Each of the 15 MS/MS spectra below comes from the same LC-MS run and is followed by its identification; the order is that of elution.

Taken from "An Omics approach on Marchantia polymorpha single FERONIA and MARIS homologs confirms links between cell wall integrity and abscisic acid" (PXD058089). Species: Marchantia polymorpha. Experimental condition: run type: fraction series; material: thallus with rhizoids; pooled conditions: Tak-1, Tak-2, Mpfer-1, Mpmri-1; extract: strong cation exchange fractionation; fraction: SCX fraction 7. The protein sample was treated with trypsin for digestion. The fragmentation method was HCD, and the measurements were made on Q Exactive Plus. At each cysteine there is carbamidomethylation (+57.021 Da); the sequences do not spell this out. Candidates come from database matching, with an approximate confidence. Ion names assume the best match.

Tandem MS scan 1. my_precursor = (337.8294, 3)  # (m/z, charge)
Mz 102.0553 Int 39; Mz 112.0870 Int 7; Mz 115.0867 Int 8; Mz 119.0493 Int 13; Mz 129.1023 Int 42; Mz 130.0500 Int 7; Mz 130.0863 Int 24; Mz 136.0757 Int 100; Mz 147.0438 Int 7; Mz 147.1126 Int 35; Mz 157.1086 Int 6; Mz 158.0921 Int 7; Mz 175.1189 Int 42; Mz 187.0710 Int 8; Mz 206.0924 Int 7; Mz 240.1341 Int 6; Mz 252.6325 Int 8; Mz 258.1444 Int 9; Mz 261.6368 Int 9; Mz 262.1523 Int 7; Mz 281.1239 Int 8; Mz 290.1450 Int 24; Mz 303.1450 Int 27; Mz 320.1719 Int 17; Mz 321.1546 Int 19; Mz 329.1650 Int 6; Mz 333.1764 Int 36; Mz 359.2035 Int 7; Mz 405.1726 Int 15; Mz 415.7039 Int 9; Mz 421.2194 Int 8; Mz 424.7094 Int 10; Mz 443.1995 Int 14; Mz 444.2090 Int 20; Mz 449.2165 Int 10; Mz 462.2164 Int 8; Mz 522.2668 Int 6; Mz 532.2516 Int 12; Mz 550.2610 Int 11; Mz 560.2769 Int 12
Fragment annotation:
- immonium E, 102.0553
- immonium R-NH3, 112.0870
- y1-H2O+, 129.1023
- y1-NH3+, 130.0863
- immonium Y, 136.0757
- y1+, 147.1126
- internal-EG, 187.0710
- y2-H2O+, 258.1444
- b2-NH3+, 303.1450
- b2+, 320.1719
- y3+, 333.1764
- y7-H2O++, 415.7039
- a3+, 421.2194
- y7++, 424.7094
- y4-H2O+, 444.2090
- b3+, 449.2165
- y4+, 462.2164
- a4+, 522.2668
- b4-H2O+, 532.2516
- b4+, 550.2610
Possible peptides:
  YRETEGEK (confidence 0.99)
Modifications: none

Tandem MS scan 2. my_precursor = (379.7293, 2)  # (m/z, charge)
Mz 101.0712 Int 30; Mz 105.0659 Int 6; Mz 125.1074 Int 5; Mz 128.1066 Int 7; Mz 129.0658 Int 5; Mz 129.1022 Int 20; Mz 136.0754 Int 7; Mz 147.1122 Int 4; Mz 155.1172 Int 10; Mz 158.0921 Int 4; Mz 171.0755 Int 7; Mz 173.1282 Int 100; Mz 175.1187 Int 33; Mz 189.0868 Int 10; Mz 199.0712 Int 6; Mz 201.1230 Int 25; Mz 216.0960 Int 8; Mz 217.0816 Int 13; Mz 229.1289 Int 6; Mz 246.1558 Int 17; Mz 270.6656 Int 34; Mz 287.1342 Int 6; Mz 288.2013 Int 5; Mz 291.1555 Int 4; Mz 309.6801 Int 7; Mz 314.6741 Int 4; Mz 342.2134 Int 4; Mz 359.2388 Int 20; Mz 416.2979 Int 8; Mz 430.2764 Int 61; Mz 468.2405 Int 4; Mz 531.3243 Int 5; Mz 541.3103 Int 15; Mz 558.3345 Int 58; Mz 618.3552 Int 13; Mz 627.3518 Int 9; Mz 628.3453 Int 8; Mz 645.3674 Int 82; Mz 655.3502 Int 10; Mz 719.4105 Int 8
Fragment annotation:
- immonium Q, 101.0712
- y1-NH3+, 158.0921
- a2+, 173.1282
- y1+, 175.1187
- b2+, 201.1230
- internal-SQ, 216.0960
- y2-NH3+, 229.1289
- y2+, 246.1558
- internal-SQA, 287.1342
- y6-NH3++, 314.6741
- y3-NH3+, 342.2134
- y3+, 359.2388
- y4+, 430.2764
- y5-NH3+, 541.3103
- y5+, 558.3345
- y6-H2O+, 627.3518
- y6-NH3+, 628.3453
- y6+, 645.3674
Possible peptides:
  LSQALAR (confidence 0.99)
Modifications: none

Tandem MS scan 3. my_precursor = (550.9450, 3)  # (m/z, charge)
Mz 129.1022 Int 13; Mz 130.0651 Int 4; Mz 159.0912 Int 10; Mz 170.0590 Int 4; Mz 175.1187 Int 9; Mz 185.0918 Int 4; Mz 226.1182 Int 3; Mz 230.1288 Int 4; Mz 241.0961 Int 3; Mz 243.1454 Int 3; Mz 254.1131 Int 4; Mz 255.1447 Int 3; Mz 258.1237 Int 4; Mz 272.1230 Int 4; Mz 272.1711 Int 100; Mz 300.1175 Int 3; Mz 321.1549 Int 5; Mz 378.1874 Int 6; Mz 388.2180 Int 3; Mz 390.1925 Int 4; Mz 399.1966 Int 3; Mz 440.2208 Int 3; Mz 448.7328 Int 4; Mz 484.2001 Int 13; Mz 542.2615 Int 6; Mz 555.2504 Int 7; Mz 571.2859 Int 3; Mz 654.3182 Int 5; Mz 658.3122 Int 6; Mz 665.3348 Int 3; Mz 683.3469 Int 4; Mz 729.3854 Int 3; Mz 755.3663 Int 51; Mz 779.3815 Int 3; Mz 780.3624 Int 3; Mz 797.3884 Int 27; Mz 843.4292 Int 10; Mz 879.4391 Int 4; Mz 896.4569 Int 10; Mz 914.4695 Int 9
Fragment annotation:
- y1+, 175.1187
- internal-PS, 185.0918
- b2-NH3+, 226.1182
- b2+, 243.1454
- internal-PSS-H2O, 254.1131
- y2-NH3+, 255.1447
- internal-PSS, 272.1230
- y2+, 272.1711
- internal-SPD, 300.1175
- y7++, 378.1874
- b9-H2O++, 390.1925
- b9++, 399.1966
- b10-NH3++, 440.2208
- b10++, 448.7328
- internal-PSSPD, 484.2001
- y5+, 571.2859
- y6+, 658.3122
- b8-H2O+, 665.3348
- b8+, 683.3469
- y7+, 755.3663
- b9-H2O+, 779.3815
- b9-NH3+, 780.3624
- b9+, 797.3884
- b10-NH3+, 879.4391
- b10+, 896.4569
Possible peptides:
  KNPGAGGTNVPSSPDPR (confidence 0.99)
Modifications: none

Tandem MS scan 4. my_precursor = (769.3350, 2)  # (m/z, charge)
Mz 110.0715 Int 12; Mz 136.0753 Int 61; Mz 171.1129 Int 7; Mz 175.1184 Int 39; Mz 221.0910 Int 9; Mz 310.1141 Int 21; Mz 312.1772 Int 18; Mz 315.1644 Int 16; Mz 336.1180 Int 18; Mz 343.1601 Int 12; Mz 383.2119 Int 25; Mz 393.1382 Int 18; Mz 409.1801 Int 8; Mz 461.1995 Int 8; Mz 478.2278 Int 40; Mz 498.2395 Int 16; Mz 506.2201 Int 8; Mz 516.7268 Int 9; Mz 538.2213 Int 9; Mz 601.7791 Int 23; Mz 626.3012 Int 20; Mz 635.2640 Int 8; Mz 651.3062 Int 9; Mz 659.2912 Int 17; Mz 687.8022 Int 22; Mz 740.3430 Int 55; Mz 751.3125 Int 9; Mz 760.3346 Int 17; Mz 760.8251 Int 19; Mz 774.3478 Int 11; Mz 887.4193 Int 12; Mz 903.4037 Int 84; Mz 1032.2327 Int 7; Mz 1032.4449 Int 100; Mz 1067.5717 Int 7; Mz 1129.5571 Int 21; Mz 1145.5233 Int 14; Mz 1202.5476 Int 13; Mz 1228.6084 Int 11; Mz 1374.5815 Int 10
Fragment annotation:
- immonium H, 110.0715
- immonium Y, 136.0753
- internal-GL, 171.1129
- y1+, 175.1184
- b2+, 221.0910
- y2+, 312.1772
- b3+, 336.1180
- internal-GDGL, 343.1601
- y3+, 383.2119
- b4+, 393.1382
- a5+, 478.2278
- y4+, 498.2395
- b5+, 506.2201
- y8++, 516.7268
- y10++, 601.7791
- y5+, 626.3012
- b6+, 635.2640
- y11++, 659.2912
- y12++, 687.8022
- y6+, 740.3430
- prec-H2O++, 760.3346
- prec-NH3++, 760.8251
- y7+, 903.4037
- y8+, 1032.4449
- y9+, 1145.5233
- y10+, 1202.5476
Possible peptides:
  YGDGLEYNQDAHR (confidence 0.99)
Modifications: none

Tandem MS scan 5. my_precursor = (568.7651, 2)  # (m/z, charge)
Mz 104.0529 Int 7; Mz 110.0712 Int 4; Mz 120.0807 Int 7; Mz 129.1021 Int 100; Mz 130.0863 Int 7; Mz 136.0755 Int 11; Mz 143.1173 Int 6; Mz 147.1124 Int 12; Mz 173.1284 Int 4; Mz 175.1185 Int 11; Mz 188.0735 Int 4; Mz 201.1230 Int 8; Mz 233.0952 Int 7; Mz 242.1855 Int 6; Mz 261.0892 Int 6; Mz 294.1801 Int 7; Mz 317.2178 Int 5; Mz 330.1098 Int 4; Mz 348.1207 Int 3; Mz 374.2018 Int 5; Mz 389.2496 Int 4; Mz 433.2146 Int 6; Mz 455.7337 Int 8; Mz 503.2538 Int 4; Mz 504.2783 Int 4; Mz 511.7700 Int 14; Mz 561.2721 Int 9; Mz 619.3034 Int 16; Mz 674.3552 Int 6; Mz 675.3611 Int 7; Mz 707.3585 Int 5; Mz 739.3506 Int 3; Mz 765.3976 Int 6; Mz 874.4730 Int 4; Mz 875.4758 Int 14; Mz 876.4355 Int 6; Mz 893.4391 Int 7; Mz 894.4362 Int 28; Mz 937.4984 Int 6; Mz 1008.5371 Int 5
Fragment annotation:
- immonium Y, 136.0755
- y1+, 175.1185
- y6++, 374.2018
- y3+, 389.2496
- y7++, 455.7337
- y4+, 504.2783
- y5+, 619.3034
- y7-NH3+, 893.4391
Possible peptides:
  [-17.0265]-QDYKDDITR (confidence 0.99)
Modifications: cyclisation to pyroglutamate on the N-terminus

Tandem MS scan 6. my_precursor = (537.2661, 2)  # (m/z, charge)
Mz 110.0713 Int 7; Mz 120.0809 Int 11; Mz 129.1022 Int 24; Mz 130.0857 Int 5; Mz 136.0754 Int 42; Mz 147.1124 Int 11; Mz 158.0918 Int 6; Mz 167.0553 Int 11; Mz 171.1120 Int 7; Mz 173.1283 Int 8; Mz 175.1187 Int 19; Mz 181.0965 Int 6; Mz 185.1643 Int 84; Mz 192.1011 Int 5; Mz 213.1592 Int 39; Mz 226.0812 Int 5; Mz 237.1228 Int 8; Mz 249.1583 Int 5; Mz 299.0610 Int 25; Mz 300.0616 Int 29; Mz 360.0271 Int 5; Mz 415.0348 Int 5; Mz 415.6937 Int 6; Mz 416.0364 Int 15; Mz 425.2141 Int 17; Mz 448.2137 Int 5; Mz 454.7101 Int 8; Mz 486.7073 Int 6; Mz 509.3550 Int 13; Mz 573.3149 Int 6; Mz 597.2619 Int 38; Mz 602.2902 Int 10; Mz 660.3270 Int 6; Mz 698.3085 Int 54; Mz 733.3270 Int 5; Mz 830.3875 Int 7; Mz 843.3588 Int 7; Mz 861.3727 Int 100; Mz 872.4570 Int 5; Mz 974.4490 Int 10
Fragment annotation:
- immonium Y, 136.0754
- y1-NH3+, 158.0918
- y1+, 175.1187
- a2+, 185.1643
- b2+, 213.1592
- y3+, 425.2141
- y5+, 597.2619
- y6+, 698.3085
- y7-H2O+, 843.3588
- y7+, 861.3727
- y8+, 974.4490
Possible peptides:
  VLYTGDYSR (confidence 0.99)
Modifications: none

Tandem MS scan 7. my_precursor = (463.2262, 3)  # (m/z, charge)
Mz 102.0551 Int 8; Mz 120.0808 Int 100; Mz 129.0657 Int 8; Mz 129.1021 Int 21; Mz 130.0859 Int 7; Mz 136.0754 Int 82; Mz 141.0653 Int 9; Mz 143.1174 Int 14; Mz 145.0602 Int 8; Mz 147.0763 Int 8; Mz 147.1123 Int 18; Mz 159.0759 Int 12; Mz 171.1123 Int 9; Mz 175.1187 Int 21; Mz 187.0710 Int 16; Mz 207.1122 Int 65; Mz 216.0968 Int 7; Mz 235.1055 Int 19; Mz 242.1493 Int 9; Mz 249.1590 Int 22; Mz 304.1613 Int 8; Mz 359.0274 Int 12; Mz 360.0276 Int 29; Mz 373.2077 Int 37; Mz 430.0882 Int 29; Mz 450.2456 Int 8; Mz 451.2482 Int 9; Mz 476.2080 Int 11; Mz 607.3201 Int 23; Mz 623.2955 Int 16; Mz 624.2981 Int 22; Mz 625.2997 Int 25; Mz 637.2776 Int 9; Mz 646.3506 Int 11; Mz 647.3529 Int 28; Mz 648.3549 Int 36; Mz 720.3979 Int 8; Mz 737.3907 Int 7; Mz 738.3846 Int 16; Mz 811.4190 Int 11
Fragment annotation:
- immonium E, 102.0551
- immonium F, 120.0808
- y1-H2O+, 129.1021
- y1-NH3+, 130.0859
- y1+, 147.1123
- a2+, 207.1122
- internal-SGA, 216.0968
- b2+, 235.1055
- y5++, 304.1613
- y3+, 373.2077
- y5+, 607.3201
- y6+, 720.3979
Possible peptides:
  FSSGAAM[+15.9949]IPHPEK (confidence 0.90)
Modifications: oxidation on M7

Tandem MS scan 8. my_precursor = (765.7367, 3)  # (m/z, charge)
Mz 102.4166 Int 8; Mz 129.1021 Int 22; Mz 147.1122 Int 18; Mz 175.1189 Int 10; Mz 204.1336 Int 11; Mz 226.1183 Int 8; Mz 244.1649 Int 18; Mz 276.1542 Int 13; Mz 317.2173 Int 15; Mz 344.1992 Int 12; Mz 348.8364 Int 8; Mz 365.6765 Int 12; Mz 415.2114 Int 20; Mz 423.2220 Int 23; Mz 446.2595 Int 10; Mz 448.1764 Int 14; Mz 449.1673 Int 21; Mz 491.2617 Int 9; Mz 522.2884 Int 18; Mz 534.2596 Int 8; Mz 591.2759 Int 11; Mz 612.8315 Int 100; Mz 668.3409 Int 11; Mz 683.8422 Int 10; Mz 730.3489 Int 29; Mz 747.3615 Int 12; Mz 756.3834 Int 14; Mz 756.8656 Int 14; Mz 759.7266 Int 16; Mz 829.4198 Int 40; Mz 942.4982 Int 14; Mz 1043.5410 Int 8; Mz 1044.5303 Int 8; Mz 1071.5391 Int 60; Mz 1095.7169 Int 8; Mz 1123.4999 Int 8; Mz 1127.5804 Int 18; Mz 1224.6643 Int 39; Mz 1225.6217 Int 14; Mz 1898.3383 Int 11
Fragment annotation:
- y1-H2O+, 129.1021
- y1+, 147.1122
- y2+, 244.1649
- b7++, 365.6765
- b8++, 415.2114
- y11++, 612.8315
- y12-H2O++, 668.3409
- b7+, 730.3489
- y7-H2O+, 756.3834
- prec-H2O+++, 759.7266
- b8+, 829.4198
- b9+, 942.4982
- a10+, 1043.5410
- b10+, 1071.5391
- y11+, 1224.6643
Possible peptides:
  RLDSSGNVIEPPKQDTINSPK (confidence 0.90)
Modifications: none

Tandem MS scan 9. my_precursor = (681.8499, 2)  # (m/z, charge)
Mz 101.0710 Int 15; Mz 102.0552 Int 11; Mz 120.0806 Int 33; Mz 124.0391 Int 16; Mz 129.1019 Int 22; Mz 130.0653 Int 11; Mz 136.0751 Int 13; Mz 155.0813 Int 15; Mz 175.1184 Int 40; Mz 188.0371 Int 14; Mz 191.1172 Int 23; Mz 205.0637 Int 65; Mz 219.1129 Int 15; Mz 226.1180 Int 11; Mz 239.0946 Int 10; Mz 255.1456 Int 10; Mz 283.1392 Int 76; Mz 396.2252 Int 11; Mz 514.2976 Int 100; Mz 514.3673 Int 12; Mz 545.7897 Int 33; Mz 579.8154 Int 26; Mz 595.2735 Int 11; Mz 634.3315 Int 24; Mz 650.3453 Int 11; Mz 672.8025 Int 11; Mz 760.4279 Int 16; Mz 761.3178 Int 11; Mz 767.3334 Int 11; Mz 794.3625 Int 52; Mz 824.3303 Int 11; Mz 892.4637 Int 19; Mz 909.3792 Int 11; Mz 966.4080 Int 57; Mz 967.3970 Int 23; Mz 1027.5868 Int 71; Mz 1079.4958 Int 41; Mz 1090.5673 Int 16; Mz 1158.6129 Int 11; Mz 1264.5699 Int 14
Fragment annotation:
- immonium Q, 101.0710
- y1+, 175.1184
- b2+, 205.0637
- internal-PGIQ, 396.2252
- y9++, 514.2976
- y10++, 579.8154
- y6+, 760.4279
- y9+, 1027.5868
Possible peptides:
  GM[+15.9949]MPGIQDTLKR (confidence 0.90)
Modifications: oxidation on M2

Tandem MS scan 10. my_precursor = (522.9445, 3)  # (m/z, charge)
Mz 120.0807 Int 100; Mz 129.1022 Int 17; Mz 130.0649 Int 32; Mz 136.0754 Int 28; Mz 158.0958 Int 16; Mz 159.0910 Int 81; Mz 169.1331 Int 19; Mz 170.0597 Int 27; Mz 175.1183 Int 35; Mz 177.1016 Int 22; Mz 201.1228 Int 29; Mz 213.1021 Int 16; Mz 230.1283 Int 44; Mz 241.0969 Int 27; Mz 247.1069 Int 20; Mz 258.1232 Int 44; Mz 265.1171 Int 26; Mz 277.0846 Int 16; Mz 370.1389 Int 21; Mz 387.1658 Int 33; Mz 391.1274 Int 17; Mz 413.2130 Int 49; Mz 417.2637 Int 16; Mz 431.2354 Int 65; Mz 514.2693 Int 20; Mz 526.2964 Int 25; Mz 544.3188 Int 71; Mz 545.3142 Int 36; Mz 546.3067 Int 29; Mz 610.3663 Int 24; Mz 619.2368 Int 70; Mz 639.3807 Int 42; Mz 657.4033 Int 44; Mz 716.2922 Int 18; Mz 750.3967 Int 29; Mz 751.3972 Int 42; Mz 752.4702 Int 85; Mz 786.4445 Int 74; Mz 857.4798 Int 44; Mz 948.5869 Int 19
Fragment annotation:
- y1-H2O+, 129.1022
- a2+, 201.1228
- internal-M[+15.9949]EN, 391.1274
- y3+, 413.2130
- y7-H2O++, 417.2637
- y4+, 526.2964
- b5+, 619.2368
- y5+, 639.3807
- b6+, 716.2922
- y6+, 752.4702
- y8+, 948.5869
Possible peptides:
  VEM[+15.9949]ENPVILIHEK (confidence 0.99)
Modifications: oxidation on M3

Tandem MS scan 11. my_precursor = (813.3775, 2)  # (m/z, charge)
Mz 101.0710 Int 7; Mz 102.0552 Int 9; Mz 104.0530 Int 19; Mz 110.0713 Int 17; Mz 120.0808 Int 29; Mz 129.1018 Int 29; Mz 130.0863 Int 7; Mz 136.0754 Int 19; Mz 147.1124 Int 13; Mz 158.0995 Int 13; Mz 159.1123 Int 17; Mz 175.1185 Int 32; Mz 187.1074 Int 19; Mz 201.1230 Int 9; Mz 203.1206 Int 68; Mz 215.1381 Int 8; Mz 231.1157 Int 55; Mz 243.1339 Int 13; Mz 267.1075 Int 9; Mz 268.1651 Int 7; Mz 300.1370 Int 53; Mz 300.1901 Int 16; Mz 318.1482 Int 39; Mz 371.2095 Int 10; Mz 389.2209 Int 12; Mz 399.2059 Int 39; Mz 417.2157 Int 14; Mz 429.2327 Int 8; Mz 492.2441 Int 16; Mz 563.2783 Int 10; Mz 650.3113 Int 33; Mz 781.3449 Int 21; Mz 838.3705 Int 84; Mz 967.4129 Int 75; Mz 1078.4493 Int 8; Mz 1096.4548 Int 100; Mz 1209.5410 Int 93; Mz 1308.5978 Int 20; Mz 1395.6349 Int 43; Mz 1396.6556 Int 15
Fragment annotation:
- immonium E, 102.0552
- immonium M, 104.0530
- internal-VS-CO, 159.1123
- y1+, 175.1185
- internal-VS, 187.1074
- a2+, 203.1206
- internal-LE-CO, 215.1381
- b2+, 231.1157
- internal-LE, 243.1339
- b3-H2O+, 300.1370
- internal-SVL, 300.1901
- b3+, 318.1482
- a4+, 389.2209
- b4-H2O+, 399.2059
- b4+, 417.2157
- internal-SVLE, 429.2327
- y4+, 492.2441
- y5+, 563.2783
- y6+, 650.3113
- y7+, 781.3449
- y8+, 838.3705
- y9+, 967.4129
- y10-H2O+, 1078.4493
- y10+, 1096.4548
- y11+, 1209.5410
- y12+, 1308.5978
- y13+, 1395.6349
Possible peptides:
  MVSVLEEGMSASTER (confidence 0.99)
Modifications: none

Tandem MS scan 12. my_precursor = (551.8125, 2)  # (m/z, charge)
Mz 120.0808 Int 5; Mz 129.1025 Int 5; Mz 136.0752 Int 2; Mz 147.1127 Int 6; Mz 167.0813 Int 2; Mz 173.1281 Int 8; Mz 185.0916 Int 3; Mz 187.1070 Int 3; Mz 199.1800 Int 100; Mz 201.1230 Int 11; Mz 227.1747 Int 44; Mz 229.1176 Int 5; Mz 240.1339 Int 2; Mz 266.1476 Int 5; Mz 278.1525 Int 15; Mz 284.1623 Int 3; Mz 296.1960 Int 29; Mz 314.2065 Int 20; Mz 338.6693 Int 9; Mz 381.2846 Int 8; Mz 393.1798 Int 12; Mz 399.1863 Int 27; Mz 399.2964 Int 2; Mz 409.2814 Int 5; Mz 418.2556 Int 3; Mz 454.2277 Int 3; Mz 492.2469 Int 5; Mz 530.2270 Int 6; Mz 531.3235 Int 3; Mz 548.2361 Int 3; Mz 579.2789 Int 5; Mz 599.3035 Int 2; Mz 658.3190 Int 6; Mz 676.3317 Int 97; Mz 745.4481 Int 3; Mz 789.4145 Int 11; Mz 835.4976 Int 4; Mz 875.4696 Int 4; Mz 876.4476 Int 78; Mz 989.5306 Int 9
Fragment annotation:
- y1-H2O+, 129.1025
- y1+, 147.1127
- internal-PS-H2O, 167.0813
- internal-LS-CO, 173.1281
- internal-PS, 185.0916
- internal-SV, 187.1070
- a2+, 199.1800
- internal-LS, 201.1230
- b2+, 227.1747
- internal-PSV-H2O, 266.1476
- y2+, 278.1525
- internal-PSV, 284.1623
- b3-H2O+, 296.1960
- b3+, 314.2065
- y6++, 338.6693
- y3+, 393.1798
- internal-PSVD, 399.1863
- b4-H2O+, 409.2814
- y4+, 492.2469
- internal-PSVDM, 530.2270
- y5+, 579.2789
- y6-H2O+, 658.3190
- y6+, 676.3317
- y7+, 789.4145
- y8+, 876.4476
- y9+, 989.5306
Possible peptides:
  LLSLPSVDMK (confidence 0.99)
Modifications: none

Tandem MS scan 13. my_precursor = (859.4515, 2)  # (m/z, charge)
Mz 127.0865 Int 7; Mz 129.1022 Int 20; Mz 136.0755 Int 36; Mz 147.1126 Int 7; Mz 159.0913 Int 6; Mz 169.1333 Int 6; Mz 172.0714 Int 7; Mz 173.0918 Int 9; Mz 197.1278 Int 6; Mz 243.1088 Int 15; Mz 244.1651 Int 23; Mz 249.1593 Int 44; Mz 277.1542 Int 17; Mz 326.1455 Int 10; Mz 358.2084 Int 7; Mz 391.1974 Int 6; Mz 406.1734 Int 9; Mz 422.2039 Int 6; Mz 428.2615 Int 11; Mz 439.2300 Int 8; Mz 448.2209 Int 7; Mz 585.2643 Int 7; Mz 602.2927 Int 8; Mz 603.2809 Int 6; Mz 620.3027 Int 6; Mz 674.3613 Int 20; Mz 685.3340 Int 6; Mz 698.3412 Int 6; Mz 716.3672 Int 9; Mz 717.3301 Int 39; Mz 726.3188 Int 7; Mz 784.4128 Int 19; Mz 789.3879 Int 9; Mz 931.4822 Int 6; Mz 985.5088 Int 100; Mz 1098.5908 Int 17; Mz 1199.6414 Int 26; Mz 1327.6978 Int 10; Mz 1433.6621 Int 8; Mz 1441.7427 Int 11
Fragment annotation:
- y1-H2O+, 129.1022
- immonium Y, 136.0755
- y1+, 147.1126
- immonium W, 159.0913
- internal-PV-CO, 169.1333
- internal-NG, 172.0714
- internal-AT, 173.0918
- internal-PV, 197.1278
- internal-NGA, 243.1088
- a2+, 249.1593
- b2+, 277.1542
- b3+, 391.1974
- b4+, 448.2209
- b6-H2O+, 602.2927
- b6-NH3+, 603.2809
- b6+, 620.3027
- y6+, 674.3613
- b7-NH3+, 716.3672
- y7+, 789.3879
- y9+, 985.5088
- y10+, 1098.5908
- y11+, 1199.6414
- y13+, 1327.6978
- y14+, 1441.7427
Possible peptides:
  YINGATLPVDGGNWIK (confidence 0.99)
Modifications: none
Likely also present: VWPEEM[+15.9949]FPMQPVGR, 2+, precursor 859.91. Ions: y4+ 428.2615, y7+ 784.4128, y8+ 931.4822, y12+ 1433.6621

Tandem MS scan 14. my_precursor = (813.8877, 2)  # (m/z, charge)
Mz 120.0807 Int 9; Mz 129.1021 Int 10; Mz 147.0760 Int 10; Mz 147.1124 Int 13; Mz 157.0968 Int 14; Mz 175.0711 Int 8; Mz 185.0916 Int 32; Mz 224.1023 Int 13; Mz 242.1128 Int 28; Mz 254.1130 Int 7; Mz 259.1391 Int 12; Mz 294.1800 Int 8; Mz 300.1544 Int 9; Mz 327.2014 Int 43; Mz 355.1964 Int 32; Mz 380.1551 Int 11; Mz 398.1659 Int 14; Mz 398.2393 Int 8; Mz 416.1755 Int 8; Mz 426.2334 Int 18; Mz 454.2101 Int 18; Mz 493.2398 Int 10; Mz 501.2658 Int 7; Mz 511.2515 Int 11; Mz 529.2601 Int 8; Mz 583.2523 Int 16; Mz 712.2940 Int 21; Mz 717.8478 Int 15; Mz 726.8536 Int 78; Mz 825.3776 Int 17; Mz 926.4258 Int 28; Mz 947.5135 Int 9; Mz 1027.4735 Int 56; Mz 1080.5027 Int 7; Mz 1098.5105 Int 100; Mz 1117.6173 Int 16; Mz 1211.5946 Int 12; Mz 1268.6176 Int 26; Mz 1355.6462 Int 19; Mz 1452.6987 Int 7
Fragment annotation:
- immonium F, 120.0807
- y1-H2O+, 129.1021
- a2+, 147.0760
- y1+, 147.1124
- internal-SP-CO, 157.0968
- b2+, 175.0711
- internal-SP, 185.0916
- internal-PSG-H2O, 224.1023
- internal-PSG, 242.1128
- b3-H2O+, 254.1130
- y2+, 294.1800
- internal-PSGI, 355.1964
- b5-H2O+, 398.1659
- b5+, 416.1755
- internal-PSGIA, 426.2334
- y3+, 454.2101
- a6+, 501.2658
- b6-H2O+, 511.2515
- b6+, 529.2601
- y4+, 583.2523
- y5+, 712.2940
- y13-H2O++, 717.8478
- y13++, 726.8536
- y6+, 825.3776
- y7+, 926.4258
- y8+, 1027.4735
- y9-H2O+, 1080.5027
- y9+, 1098.5105
- y10+, 1211.5946
- y11+, 1268.6176
- y12+, 1355.6462
- y13+, 1452.6987
Possible peptides:
  SSPSGIATTLEECFK (confidence 0.99)
Modifications: only the fixed ones

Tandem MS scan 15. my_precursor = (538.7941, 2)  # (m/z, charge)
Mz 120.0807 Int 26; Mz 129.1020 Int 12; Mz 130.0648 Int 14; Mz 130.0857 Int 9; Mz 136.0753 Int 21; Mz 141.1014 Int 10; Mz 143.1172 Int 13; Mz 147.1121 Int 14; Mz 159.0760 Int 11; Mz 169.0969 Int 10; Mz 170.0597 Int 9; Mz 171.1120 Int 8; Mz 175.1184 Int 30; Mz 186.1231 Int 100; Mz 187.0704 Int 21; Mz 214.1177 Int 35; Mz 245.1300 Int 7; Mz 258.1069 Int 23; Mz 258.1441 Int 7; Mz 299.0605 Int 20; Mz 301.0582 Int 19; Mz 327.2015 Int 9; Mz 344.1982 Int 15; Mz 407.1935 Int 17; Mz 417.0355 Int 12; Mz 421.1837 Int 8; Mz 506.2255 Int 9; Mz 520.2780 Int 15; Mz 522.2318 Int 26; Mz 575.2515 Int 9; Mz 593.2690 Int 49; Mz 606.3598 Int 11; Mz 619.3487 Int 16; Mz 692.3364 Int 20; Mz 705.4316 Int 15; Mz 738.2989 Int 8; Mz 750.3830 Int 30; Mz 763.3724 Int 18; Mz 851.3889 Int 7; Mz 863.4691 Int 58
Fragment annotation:
- y1-H2O+, 129.1020
- y1-NH3+, 130.0857
- y1+, 147.1121
- a2+, 186.1231
- b2+, 214.1177
- internal-LM, 245.1300
- y2-H2O+, 258.1441
- b3+, 327.2015
- internal-VLM, 344.1982
- y3+, 407.1935
- y4+, 520.2780
- y5+, 619.3487
- y6+, 750.3830
- y7+, 863.4691
Possible peptides:
  NVLMVLMEK (confidence 0.99)
Modifications: none